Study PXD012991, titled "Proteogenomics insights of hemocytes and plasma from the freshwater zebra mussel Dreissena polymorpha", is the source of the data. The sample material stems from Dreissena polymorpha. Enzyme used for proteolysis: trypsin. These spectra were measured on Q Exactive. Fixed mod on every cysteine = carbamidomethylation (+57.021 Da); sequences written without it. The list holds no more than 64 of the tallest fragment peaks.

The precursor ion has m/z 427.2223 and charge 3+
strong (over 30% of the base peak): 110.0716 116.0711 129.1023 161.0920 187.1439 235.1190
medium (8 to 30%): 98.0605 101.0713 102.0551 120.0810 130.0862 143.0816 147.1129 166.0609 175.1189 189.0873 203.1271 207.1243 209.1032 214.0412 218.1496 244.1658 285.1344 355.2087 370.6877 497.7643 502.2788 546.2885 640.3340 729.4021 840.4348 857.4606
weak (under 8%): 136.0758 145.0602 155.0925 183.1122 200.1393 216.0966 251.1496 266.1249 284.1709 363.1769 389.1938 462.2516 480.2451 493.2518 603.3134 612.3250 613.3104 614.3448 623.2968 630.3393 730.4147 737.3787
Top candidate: TSPHQVQFHAK (very strong)
Elemental formula: C57H86N18O16 | Theoretical neutral mass: 1278.6469 Da | Precursor error: -1.4 ppm | Intensity explained: 67% | Bonds covered: 9 of 10 | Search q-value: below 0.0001 | Order not fixed by the main ion series: T1-S2
Fragment ions: 101.07: imm(Q) | 110.07: imm(H) | 120.08: imm(F) | 129.10: y1-H2O | 130.09: y1-NH3 | 147.11: y1 | 161.09: a2 | 189.09: b2 | 200.14: y2-H2O | 207.12: internal-PH-CO | 209.10: internal-HA | 218.15: y2 | 235.12: internal-PH | 266.12: internal-HQ | 285.13: internal-FH | 355.21: y3 | 363.18: internal-PHQ | 493.25: internal-HQVQ | 497.76: y8++ | 502.28: y4 | 546.29: y9++ | 613.31: y5-NH3 | 630.34: y5 | 640.33: prec++ | 729.40: y6 | 840.43: y7-NH3 | 857.46: y7